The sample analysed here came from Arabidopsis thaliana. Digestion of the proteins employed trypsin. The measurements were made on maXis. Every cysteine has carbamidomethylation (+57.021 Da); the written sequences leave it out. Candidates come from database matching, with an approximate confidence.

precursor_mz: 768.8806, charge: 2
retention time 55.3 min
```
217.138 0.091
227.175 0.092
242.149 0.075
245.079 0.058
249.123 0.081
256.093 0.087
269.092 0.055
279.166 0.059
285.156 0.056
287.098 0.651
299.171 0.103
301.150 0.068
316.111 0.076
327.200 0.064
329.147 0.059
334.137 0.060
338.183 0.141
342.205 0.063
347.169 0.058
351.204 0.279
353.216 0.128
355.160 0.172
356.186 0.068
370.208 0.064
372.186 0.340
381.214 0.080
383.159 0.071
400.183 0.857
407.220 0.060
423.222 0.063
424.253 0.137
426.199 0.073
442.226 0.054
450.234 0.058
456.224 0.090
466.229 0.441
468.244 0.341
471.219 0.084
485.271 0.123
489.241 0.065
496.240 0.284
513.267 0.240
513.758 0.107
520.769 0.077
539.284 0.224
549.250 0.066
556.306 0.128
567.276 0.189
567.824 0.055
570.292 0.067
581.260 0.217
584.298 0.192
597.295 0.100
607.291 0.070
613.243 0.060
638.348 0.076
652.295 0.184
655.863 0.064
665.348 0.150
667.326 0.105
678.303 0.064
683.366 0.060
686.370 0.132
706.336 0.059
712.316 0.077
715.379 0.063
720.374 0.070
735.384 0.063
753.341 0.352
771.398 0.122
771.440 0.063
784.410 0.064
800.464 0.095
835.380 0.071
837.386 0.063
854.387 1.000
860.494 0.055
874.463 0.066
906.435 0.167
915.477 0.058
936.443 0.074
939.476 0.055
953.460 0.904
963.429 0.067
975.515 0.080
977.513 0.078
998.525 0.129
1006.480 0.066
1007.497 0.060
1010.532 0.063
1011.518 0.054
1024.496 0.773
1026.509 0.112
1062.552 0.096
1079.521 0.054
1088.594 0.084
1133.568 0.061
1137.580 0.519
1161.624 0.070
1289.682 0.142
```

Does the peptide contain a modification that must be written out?
The answer is yes: deamidation on N12.

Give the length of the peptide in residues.
Its length is 15 residues.

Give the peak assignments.
351.204,y3 +GFK
466.229,y4 +N[Deamidated]
581.260,y5 +D
652.295,y6 +A
753.341,y7 +T
854.387,y8 +T
953.460,y9 +V
1024.496,y10 +A
1137.580,y11 +L
287.098,b3 +DGN
400.183,b4 +L
513.267,b5 +L
584.298,b6 +A
683.366,b7 +V
936.443,y9-17
1006.480,y10-18
269.092,b3-18
383.159,b4-17
496.240,b5-17
567.276,b6-17
939.476,b10-17
372.186,a4
485.271,a5
556.306,a6
227.175,internal LL
285.156,internal GNL

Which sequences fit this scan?
DGNLLAVTTADN[Deamidated]GFK
Chance of being right: 0.99